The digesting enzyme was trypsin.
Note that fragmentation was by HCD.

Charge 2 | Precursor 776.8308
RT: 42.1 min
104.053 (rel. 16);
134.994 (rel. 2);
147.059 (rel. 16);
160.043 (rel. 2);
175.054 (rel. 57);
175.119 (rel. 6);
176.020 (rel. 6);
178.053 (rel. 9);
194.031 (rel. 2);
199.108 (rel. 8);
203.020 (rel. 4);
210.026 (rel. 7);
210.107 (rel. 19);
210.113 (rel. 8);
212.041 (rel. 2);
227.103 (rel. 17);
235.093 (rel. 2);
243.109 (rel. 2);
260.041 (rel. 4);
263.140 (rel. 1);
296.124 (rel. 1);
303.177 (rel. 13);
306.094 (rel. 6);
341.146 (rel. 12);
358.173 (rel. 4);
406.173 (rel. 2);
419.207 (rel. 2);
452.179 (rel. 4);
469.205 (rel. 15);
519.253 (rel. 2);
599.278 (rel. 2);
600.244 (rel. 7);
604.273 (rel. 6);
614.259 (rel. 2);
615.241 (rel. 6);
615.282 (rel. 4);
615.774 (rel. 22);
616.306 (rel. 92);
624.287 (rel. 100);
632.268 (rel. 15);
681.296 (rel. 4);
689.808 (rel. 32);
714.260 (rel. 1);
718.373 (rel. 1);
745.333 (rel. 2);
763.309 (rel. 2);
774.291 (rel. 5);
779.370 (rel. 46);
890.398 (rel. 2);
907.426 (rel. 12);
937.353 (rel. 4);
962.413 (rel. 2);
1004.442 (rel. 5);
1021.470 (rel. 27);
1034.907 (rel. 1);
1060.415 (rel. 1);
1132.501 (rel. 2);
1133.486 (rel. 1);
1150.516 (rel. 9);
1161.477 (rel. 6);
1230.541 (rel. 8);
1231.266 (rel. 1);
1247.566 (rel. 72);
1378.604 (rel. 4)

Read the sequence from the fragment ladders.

Given a precursor m/z of 776.8308 and a charge of 2+, the neutral mass equals 1551.647 Da.

The y-ion series, read from the C-terminus, with a start of 19.018 (water plus a proton):
y1 175.119: +156.101 = R
y2 303.177: +128.058 = Q
y4 519.253: +216.076 = possibly D + T, or E + S
y5 616.306: +97.053 = P
y6 779.370: +163.064 = Y
y7 907.426: +128.056 = Q
y8 1021.470: +114.044 = N
y9 1150.516: +129.046 = E
y10 1247.566: +97.050 = P
y11 1378.604: +131.038 = M
From the last y ion up to MH+: 174.05 = a mass that would fit S + S

b series, N-terminal residue first, counted from a proton (1.007):
b? 175.054: +174.047 = a mass that would fit S + S
b? 306.094: +131.040 = M
b? 774.291: +468.197 = a stretch of undetermined residues
b? 937.353: +163.062 = Y

The steps fix [gap 174.047]MPENQYP[gap 216.076]QR, where a mass stands for residues that they leave open.

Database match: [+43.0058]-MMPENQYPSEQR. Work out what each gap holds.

Gap 174.047 -> [+43.0058]-M (174.046)
Gap 216.076 -> SE (216.075)
Peptide mass: 1551.645 Da (calculated).

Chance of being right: 0.99
Peak annotations:
m/z 104.053: Imm-M
m/z 147.059: a1
m/z 175.054: b1
m/z 175.119: y1
m/z 199.108: int. PE-CO
m/z 227.103: int. PE
m/z 243.109: int. NQ
m/z 303.177: y2
m/z 306.094: b2
m/z 341.146: int. PEN
m/z 406.173: int. NQY
m/z 469.205: int. PENQ
m/z 519.253: y4
m/z 599.278: y5-NH3
m/z 615.282: y10-H2O²⁺
m/z 615.774: y10-NH3²⁺
m/z 616.306: y5
m/z 624.287: y10²⁺
m/z 632.268: int. PENQY
m/z 681.296: y11-NH3²⁺
m/z 689.808: y11²⁺
m/z 774.291: b6
m/z 779.370: y6
m/z 890.398: y7-NH3
m/z 907.426: y7
m/z 937.353: b7
m/z 1004.442: y8-NH3
m/z 1021.470: y8
m/z 1132.501: y9-H2O
m/z 1133.486: y9-NH3
m/z 1150.516: y9
m/z 1230.541: y10-NH3
m/z 1247.566: y10
m/z 1378.604: y11